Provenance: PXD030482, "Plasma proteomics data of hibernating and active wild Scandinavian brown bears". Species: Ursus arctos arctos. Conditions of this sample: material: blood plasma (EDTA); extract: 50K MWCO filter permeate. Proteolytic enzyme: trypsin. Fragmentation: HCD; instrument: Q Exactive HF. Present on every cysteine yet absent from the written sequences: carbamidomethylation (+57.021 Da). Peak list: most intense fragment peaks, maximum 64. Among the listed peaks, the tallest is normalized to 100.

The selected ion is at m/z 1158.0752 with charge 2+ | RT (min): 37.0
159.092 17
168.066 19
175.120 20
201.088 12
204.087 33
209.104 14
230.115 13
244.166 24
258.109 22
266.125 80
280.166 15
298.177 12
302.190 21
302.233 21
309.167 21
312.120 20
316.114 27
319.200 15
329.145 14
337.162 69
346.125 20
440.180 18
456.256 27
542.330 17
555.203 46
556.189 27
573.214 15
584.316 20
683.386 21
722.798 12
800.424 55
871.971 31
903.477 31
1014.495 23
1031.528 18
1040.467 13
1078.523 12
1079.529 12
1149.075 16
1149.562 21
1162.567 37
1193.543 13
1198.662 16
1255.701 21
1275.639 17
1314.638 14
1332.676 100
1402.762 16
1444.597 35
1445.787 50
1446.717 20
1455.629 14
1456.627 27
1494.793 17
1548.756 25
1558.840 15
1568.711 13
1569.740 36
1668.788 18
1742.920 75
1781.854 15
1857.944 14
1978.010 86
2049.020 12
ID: QEAEDPSLLGLMQGYVQHATK (confident, 99%)
Modifications: none
Elemental formula: C100H159N27O34S
Monoisotopic mass: 2314.1263 Da
Precursor mass error: +4.1 ppm
Bond coverage: 14 of 20
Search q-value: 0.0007
Protein match: Apolipoprotein C-III (APOC3, A0A452S109)
Position in protein: 21-41
Neutral mass: 2314.136 Da
Specificity: one end was not made by the enzyme
Annotated peaks: 201.088 = int EA; 209.104 = int HA; 230.115 = a(2); 258.109 = b(2); 266.125 = int QH; 280.166 = int PSL-H2O; 298.177 = int PSL; 312.120 = b(3)-NH3; 316.114 = int AED; 319.200 = y(3); 329.145 = b(3); 337.162 = int QHA; 440.180 = b(4)-H2O; 456.256 = y(4); 555.203 = b(5)-H2O; 556.189 = b(5)-NH3; 573.214 = b(5); 584.316 = y(5); 683.386 = y(6); 871.971 = y(16)^2+; 903.477 = y(8); 1014.495 = y(9)-NH3; 1031.528 = y(9); 1149.075 = precursor-H2O^2+; 1149.562 = precursor-NH3^2+; 1162.567 = y(10); 1275.639 = y(11); 1332.676 = y(12); 1558.840 = y(14); 1742.920 = y(16); 1857.944 = y(17)